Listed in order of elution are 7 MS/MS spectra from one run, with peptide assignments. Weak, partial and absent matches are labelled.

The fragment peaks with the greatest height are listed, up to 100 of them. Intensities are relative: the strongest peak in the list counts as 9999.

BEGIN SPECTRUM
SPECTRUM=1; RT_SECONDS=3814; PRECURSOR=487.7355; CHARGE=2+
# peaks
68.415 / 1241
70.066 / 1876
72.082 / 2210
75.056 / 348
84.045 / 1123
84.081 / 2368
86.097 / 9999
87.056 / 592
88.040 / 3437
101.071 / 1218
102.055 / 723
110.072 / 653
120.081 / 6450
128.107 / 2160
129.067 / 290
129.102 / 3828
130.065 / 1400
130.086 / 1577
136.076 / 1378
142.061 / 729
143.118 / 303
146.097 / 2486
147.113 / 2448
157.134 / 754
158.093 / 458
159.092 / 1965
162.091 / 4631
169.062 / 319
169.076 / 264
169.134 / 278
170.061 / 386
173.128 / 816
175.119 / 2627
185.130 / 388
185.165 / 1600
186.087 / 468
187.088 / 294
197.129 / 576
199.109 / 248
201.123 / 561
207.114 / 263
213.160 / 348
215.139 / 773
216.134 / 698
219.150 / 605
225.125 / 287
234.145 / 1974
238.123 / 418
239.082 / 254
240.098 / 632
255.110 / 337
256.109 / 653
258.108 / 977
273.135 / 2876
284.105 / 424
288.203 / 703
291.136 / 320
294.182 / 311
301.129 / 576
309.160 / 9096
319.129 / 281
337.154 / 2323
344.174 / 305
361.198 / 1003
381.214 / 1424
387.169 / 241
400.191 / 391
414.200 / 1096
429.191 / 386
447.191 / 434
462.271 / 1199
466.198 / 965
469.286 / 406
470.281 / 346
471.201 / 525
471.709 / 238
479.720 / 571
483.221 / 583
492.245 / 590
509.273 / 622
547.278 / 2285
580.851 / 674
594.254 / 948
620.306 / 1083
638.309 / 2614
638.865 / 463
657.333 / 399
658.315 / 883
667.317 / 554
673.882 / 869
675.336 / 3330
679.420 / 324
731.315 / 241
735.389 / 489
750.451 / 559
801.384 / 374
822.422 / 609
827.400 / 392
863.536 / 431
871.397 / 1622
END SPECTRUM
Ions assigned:
* 309.160 = a2
* 120.081 = imm. F
* 129.102 = y1-H2O
* 638.309 = y5
* 146.097 = a1
* 147.113 = y1
* 84.081 = imm. K-NH3
* 337.154 = b2
* 234.145 = y2
* 130.086 = y1-NH3
* 381.214 = y3
* 136.076 = imm. Y
* 101.071 = imm. Q
* 84.045 = imm. E-H2O
* 620.306 = y5-H2O
* 466.198 = b3
* 594.254 = b4
* 102.055 = imm. E
* 216.134 = y2-H2O
* 509.273 = y4
* 492.245 = y4-NH3
* 801.384 = y6
Peptide: (+26.02)-FYEQFSK - 0.80
Measured neutral mass: 973.456 Da

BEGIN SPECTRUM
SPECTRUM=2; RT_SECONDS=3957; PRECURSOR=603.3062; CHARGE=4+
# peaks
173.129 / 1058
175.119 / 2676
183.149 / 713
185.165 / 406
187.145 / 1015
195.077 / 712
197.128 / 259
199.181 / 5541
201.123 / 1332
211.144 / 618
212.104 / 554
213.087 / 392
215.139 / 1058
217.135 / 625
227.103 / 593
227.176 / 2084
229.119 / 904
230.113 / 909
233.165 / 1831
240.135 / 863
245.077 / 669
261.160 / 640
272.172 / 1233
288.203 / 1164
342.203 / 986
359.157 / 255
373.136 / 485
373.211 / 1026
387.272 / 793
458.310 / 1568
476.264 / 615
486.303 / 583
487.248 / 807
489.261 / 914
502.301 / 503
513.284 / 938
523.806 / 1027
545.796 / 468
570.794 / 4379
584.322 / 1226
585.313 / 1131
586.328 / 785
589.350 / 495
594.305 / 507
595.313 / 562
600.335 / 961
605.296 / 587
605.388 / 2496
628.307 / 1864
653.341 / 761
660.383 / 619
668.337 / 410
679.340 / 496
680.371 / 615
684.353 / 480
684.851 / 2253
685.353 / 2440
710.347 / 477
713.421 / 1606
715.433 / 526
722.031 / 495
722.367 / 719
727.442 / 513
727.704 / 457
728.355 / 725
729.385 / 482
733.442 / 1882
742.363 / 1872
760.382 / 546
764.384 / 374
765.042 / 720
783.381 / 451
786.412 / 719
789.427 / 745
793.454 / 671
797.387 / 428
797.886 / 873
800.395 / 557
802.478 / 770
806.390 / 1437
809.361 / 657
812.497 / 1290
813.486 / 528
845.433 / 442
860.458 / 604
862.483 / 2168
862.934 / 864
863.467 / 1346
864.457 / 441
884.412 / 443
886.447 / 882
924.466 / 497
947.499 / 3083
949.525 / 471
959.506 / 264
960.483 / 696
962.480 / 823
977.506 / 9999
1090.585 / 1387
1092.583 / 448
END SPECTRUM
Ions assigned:
* 570.794 = y9++
* 175.119 = y1
* 685.353 = y11++ isotope
* 684.851 = y11++
* 742.363 = y12++
* 628.307 = y10++
* 806.390 = y13++
* 513.284 = y8++
* 230.113 = b2
* 797.886 = y13-NH3++
* 862.934 = y14++
* 962.480 = y16++
* 487.248 = b4
* 212.104 = b2-H2O
* 727.704 = y18+++
* 797.387 = y13-H2O++
* 668.337 = b6-H2O
* 213.087 = b2-NH3
* 359.157 = b3
Peptide: TQEKAQLQDLN(+0.98)DRFASFIER - 0.99
Cleavages seen: 11 of 19 | Measured neutral mass: 2409.196 Da

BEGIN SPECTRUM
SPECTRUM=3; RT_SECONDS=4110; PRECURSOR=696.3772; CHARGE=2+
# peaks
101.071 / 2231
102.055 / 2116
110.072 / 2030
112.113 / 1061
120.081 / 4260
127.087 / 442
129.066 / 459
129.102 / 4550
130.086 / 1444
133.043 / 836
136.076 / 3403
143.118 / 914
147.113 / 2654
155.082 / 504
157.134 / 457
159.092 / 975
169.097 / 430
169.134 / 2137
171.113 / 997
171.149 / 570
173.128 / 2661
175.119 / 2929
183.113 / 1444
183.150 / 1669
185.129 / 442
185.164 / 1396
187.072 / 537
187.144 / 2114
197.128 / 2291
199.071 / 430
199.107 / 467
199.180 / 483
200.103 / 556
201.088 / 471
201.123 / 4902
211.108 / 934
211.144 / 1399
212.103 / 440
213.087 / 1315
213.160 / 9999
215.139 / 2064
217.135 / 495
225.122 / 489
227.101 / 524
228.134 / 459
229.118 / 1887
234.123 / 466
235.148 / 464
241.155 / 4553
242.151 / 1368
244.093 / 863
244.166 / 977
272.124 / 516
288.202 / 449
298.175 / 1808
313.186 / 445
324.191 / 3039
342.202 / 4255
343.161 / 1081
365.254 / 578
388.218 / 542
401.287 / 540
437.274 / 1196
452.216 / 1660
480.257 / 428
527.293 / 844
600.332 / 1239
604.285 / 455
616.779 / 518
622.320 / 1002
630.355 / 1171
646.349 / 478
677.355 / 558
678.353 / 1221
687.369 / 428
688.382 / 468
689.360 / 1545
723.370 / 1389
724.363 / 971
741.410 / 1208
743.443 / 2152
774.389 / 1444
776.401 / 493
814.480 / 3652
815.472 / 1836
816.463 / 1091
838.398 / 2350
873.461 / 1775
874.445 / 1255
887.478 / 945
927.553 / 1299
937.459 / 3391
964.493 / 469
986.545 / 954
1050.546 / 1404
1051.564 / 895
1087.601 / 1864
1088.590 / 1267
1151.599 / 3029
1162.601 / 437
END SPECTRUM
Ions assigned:
* 213.160 = a2
* 241.155 = b2
* 129.102 = y1-H2O
* 342.202 = b3
* 937.459 = y9
* 324.191 = b3-H2O
* 1151.599 = y11
* 147.113 = y1
* 838.398 = y8
* 1087.601 = y11-CH4SO
* 873.461 = y9-CH4SO
* 452.216 = y4
* 130.086 = y1-NH3
* 1050.546 = y10
* 723.370 = y7
* 437.274 = b4-H2O
* 622.320 = y6
* 986.545 = y10-CH4SO
* 388.218 = y4-CH4SO
* 228.134 = GIG internal
* 687.369 = precursor-H2O++
Peptide: (+26.02)-TLTIVDTGIGM(+15.99)TK - 0.40; (+26.02)-TLTLVDTGIGM(+15.99)TK - 0.40
I/L variants: identical fragment masses.
Measured neutral mass: 1390.740 Da

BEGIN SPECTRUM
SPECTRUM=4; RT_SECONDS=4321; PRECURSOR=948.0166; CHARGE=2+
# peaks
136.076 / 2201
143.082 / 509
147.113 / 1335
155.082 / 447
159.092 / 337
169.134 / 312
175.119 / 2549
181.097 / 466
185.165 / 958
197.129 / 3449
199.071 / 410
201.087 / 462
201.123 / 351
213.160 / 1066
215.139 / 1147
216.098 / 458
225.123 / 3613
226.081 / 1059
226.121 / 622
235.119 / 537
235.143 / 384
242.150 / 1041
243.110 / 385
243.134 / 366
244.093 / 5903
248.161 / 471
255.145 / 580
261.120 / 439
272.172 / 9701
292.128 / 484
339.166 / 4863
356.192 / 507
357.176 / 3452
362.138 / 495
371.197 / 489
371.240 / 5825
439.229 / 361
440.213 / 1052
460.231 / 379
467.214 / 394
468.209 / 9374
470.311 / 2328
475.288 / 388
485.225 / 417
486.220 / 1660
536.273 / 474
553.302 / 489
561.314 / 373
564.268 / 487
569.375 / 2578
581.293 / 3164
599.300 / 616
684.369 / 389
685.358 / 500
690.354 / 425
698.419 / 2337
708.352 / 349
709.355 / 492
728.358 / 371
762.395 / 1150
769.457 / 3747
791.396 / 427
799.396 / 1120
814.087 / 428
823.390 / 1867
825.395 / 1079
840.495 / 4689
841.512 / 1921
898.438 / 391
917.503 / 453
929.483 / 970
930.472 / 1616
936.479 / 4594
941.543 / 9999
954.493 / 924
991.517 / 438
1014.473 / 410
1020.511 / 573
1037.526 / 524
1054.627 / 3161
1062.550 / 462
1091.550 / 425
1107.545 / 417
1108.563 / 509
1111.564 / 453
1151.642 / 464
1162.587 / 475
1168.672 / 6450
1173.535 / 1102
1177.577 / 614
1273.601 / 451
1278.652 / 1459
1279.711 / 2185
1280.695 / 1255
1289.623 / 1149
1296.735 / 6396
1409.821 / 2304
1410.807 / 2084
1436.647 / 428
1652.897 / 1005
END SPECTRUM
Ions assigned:
* 941.543 = y9
* 272.172 = y2
* 468.209 = b4-H2O
* 1168.672 = y11
* 1296.735 = y12
* 244.093 = NE internal
* 371.240 = y3
* 339.166 = b3-H2O
* 840.495 = y8
* 936.479 = b8-H2O
* 769.457 = y7
* 225.123 = b2-H2O
* 357.176 = b3
* 197.129 = VP internal
* 581.293 = b5-H2O
* 1054.627 = y10
* 569.375 = y5
* 175.119 = y1
* 698.419 = y6
* 470.311 = y4
* 1409.821 = y13
* 1279.711 = y12-NH3
* 823.390 = b7-H2O
* 486.220 = b4
* 215.139 = a2
* 226.081 = NE-H2O internal
* 242.150 = LQ internal
* 1652.897 = y15
* 954.493 = b8
* 599.300 = b5
* 255.145 = y2-NH3
* 1037.526 = b9-H2O
* 1108.563 = b10-H2O
* 143.082 = AA internal
* 356.192 = LQN internal
* 709.355 = b6-H2O
* 1151.642 = y11-NH3
* 201.087 = AE internal
* 216.098 = NE-CO internal
* 243.110 = QN internal
* 243.134 = b2
* 169.134 = VP-CO internal
Peptide: (+42.01)-TVNELQNLTAAEVVVPR - 0.75
Measured neutral mass: 1894.019 Da

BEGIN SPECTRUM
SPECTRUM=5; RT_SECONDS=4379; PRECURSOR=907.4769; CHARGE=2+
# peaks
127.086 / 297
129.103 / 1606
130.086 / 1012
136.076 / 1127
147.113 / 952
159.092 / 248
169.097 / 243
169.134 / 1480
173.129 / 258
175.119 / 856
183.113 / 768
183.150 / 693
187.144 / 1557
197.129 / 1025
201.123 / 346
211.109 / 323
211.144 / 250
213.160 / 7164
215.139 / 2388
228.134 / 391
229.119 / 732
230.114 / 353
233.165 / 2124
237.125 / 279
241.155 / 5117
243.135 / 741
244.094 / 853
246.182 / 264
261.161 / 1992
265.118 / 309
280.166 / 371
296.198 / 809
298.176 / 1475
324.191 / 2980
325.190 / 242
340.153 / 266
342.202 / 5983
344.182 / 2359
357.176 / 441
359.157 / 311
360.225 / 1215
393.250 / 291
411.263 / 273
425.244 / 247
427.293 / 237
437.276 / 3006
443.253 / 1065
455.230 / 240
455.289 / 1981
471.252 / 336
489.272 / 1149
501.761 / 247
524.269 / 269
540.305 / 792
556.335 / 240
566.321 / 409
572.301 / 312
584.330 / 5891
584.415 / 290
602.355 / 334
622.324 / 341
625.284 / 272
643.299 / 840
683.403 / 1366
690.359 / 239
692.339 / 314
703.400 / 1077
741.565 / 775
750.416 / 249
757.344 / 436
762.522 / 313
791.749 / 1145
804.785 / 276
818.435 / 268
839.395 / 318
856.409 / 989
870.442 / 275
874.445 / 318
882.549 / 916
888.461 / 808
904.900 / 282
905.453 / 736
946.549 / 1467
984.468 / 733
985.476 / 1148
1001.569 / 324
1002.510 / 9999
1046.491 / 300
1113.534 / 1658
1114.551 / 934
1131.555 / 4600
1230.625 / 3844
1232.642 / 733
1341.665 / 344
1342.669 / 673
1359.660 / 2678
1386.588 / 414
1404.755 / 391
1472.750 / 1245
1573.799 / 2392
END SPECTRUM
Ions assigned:
* 1002.510 = y9
* 213.160 = a2
* 342.202 = b3
* 584.330 = b5
* 241.155 = b2
* 1131.555 = y10
* 1230.625 = y11
* 437.276 = b4-H2O
* 324.191 = b3-H2O
* 1359.660 = y12
* 1573.799 = y14
* 215.139 = IT internal
* 344.182 = TLE internal
* 455.289 = b4
* 1113.534 = y10-H2O
* 129.103 = y1-H2O
* 187.144 = IT-CO internal
* 683.403 = b6
* 1472.750 = y13
* 360.225 = y3
* 489.272 = y4
* 985.476 = y9-NH3
* 703.400 = y6
* 443.253 = TLEV internal
* 197.129 = IT-H2O internal
* 130.086 = y1-NH3
* 147.113 = y1
* 244.094 = EN internal
* 643.299 = PSDTIE internal
* 243.135 = LE internal
* 905.453 = y8
* 229.119 = EV internal
* 357.176 = IEN internal
* 566.321 = b5-H2O
* 201.123 = EV-CO internal
* 1341.665 = y12-H2O
* 471.252 = y4-H2O
* 602.355 = y5
* 211.109 = EV-H2O internal
* 818.435 = y7
* 246.182 = y2
* 501.761 = y9++
* 556.335 = a5
* 427.293 = a4
Peptide: (+26.02)-TITLEVEPSDTIENVK - 0.85
Cleavages seen: 14 of 15 | Measured neutral mass: 1812.939 Da

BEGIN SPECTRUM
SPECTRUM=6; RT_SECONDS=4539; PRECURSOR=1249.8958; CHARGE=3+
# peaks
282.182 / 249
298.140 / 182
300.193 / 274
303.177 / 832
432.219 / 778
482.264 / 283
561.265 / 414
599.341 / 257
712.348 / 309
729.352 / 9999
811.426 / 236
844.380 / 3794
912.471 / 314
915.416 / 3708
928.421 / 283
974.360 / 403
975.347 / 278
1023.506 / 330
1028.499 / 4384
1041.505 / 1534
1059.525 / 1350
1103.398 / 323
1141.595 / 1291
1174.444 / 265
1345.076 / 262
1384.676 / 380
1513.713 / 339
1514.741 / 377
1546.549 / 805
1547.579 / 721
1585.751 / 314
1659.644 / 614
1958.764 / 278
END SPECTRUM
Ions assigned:
* 729.352 = y6
* 1028.499 = y9
* 844.380 = y7
* 915.416 = y8
* 1041.505 = b10-H2O
* 1059.525 = b10
* 1141.595 = y10
* 303.177 = y2
* 432.219 = y3
* 561.265 = y4
* 1384.676 = y12
* 1513.713 = y13
* 912.471 = b9-H2O
* 300.193 = b3
* 599.341 = b6
* 282.182 = b3-H2O
* 811.426 = b8-H2O
* 298.140 = PAE internal
Peptide: VSILGETETEPEEDTSEGEEAEDQILADPAEEQR via the M+2 peak - 0.90
Cleavages seen: 13 of 33 | Organism: Homo sapiens | Measured neutral mass: 3746.666 Da (M+2 peak)

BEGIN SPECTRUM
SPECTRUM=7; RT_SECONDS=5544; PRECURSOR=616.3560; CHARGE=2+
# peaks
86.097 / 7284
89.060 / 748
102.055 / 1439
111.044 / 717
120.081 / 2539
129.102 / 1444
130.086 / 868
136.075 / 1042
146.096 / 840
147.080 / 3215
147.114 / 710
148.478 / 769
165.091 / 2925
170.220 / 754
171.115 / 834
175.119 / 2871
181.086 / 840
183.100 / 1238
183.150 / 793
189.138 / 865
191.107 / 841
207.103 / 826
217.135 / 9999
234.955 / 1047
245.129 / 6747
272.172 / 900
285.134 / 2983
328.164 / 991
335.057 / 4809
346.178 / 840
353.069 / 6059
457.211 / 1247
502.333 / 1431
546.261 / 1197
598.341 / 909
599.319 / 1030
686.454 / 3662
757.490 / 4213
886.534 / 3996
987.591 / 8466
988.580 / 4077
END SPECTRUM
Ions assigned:
* 217.135 = a2
* 987.591 = y9
* 86.097 = imm. L/I
* 245.129 = b2
* 757.490 = y7
* 886.534 = y8
* 686.454 = y6
* 175.119 = y1
* 120.081 = imm. F
* 102.055 = imm. E
* 502.333 = y4
* 457.211 = b4-H2O
* 546.261 = b5
* 328.164 = b3-H2O
* 146.096 = a1
* 346.178 = b3
Peptide: (+26.02)-FATEAAITILR - 0.80
Measured neutral mass: 1230.697 Da

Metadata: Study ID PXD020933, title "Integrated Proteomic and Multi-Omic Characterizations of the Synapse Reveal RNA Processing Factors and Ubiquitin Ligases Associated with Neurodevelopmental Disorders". The study covers Homo sapiens and Mus musculus. Experimental condition: strain: hiPSC-derived induced neurons; material: induced neurons; time: 3 weeks; extract: postsynaptic density fraction. Proteins were subjected to digestion with trypsin. Note that the data were acquired on Q Exactive with HCD fragmentation.